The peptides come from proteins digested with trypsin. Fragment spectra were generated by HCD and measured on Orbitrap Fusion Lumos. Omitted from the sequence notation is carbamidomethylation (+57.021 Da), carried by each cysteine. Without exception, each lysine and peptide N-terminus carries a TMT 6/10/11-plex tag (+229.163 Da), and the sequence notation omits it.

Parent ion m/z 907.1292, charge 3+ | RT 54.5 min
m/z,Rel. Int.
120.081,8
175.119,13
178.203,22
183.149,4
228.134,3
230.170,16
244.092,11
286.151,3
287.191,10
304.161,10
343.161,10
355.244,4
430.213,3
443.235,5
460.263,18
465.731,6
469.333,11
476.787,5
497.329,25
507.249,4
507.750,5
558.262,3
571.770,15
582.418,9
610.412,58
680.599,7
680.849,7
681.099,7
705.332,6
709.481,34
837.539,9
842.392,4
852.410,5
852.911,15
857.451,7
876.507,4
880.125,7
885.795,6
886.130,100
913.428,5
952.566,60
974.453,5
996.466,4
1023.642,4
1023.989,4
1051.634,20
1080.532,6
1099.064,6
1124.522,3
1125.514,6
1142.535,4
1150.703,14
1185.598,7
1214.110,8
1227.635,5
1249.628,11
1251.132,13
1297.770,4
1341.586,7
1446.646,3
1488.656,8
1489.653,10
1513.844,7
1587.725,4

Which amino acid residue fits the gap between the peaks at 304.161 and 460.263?
It works out to 156.102, which fits arginine (R) (residue mass 156.101).

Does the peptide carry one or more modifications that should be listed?
Yes; oxidation on M14.

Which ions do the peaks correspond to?
175.119 -> y1, 304.161 -> y2, 460.263 -> y3, 430.213 -> y6 2+, 465.731 -> y7 2+, 287.191 -> b1, 497.329 -> b3, 610.412 -> b4, 709.481 -> b5, 837.539 -> b6, 952.566 -> b7, 1051.634 -> b8, 1150.703 -> b9, 1297.770 -> b10, 1513.844 -> b12, 286.151 -> y2-H2O, 443.235 -> y3-NH3, 558.262 -> y4-NH3, 705.332 -> y5-NH3, 842.392 -> y6-NH3, 913.428 -> y7-NH3, 1142.535 -> y9-CH4SO, 469.333 -> a3, 582.418 -> a4, 1023.642 -> a8, 885.795 -> parent-CH4SO 3+, 228.134 -> int VQ, 244.092 -> int QD, 343.161 -> int VQD, 120.081 -> immonium F, 230.170 -> tag ion

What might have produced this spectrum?
GPLLVQDVVFTDEM(+15.99)AHFDRER (99%)